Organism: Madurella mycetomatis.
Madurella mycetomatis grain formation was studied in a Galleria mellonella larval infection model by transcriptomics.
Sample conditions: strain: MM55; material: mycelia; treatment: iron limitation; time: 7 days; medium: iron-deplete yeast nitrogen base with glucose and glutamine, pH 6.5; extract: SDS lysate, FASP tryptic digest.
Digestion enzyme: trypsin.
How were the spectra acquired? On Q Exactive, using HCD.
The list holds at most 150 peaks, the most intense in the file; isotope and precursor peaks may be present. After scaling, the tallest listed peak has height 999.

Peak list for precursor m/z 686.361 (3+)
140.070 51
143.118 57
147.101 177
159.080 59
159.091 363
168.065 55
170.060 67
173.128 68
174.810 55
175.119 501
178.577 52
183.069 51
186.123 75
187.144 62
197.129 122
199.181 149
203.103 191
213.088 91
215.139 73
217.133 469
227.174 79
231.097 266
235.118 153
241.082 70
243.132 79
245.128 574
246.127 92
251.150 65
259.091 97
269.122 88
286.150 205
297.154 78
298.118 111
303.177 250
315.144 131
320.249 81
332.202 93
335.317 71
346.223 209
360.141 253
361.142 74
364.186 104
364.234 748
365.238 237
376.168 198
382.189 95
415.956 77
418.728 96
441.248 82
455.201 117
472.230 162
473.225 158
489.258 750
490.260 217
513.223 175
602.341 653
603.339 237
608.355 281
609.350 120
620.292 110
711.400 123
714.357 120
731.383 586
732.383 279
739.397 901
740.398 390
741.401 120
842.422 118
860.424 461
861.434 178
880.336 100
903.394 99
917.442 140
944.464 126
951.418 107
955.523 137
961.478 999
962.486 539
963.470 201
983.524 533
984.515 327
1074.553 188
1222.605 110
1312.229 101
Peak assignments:
y1	175.119
y2	303.177
y3	489.258
y3(2+)	245.128
y4	602.341
y5	731.383
y6	860.424
y7	961.478
y8	1074.553
b2	227.174
b3	364.234
b5	608.355
b6	739.397
b7(2+)	418.728
b8	983.524
y2-17	286.150
y3-17	472.230
y5-17	714.357
y6-18	842.422
b3-18	346.223
a2	199.181
a6	711.400
a8	955.523
internal IT-28	187.144
internal IT-18	197.129
internal TE-28	203.103
internal TE-18	213.088
internal IT	215.139
internal TE	231.097
internal HP	235.118
internal EE-18	241.082
internal EL	243.132
internal LH	251.150
internal EE	259.091
internal WQ	315.144
internal TEE	360.141
internal PFM	376.168
internal HPF	382.189
internal PFMP	473.225
internal PFMPF	620.292
imm(W)	159.091
internal TEE 13C	361.142
b3 13C	365.238
y3 13C	490.260
y4 13C	603.339
y5 13C	732.383
b6 13C	740.398
b6 13C2	741.401
y6 13C	861.434
y7 13C	962.486
ID: LLHPFMPFITEELWQR (99%)
Modified residues: none
Chemical formula: C99H145N23O23S
Calculated mass: 2056.0604 Da
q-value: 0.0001
From protein: Valine--tRNA ligase, mitochondrial (MMYC01_200826, A0A175WFP5)
Species: Madurella mycetomatis
Neutral mass: 2056.061 Da
Residues whose order the peaks leave open: P4-F5